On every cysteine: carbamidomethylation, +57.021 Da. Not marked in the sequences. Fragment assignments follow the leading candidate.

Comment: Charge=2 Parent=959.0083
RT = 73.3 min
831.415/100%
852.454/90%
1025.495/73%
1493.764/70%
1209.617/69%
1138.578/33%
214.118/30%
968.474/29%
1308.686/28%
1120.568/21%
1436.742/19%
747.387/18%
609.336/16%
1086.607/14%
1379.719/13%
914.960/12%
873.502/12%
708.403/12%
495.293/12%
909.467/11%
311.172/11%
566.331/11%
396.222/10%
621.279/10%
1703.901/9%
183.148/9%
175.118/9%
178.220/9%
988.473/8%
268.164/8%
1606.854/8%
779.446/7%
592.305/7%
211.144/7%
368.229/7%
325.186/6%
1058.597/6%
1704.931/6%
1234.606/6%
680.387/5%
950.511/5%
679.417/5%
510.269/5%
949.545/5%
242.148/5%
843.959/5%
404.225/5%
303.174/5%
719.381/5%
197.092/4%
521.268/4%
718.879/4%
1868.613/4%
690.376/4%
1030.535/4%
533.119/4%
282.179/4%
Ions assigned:
  175.118 y1+
  303.174 y3+
  404.225 y4+
  621.279 y6+
  831.415 y8+
  968.474 y9+
  1025.495 y10+
  1138.578 y11+
  1209.617 y12+
  1308.686 y13+
  1379.719 y14+
  1436.742 y15+
  718.879 y15++
  1493.764 y16+
  747.387 y16++
  1606.854 y17+
  1703.901 y18+
  852.454 y18++
  909.467 y19++
  214.118 b2+
  311.172 b3+
  609.336 b7+
  708.403 b8+
  779.446 b9+
  949.545 b11+
  1086.607 b12+
  1120.568 y11-H2O+
  197.092 b2-NH3+
  521.268 b6-NH3+
  592.305 b7-NH3+
  183.148 int. PL-CO
  211.144 int. PL
  242.148 int. AVA
  268.164 int. PLG
  325.186 int. NPL
  396.222 int. PLGGA
  495.293 int. PLGGAV
  719.381 y15++ isotope
Ranked matches:
#1 VNPLGGAVALGHPLGCTGAR	very high
Theoretical neutral mass: 1916.0050 Da
Share of listed intensity explained: 87%
Backbone bonds with an ion: 16 of 19
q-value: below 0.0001
Protein's organism: Homo sapiens
Precursor neutral mass: 1916.002 Da
Order taken from the database: P13-L14, G15-C16, G18-A19

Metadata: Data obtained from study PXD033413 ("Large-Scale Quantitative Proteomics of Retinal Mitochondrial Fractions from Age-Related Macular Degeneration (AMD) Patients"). This sample is of Homo sapiens origin. Sample conditions: material: retinal pigment epithelium, organelle-enriched fraction; clinical group: early AMD (Minnesota Grading System stage 2). The proteins underwent trypsin digestion. Instrument used: Orbitrap Fusion Lumos.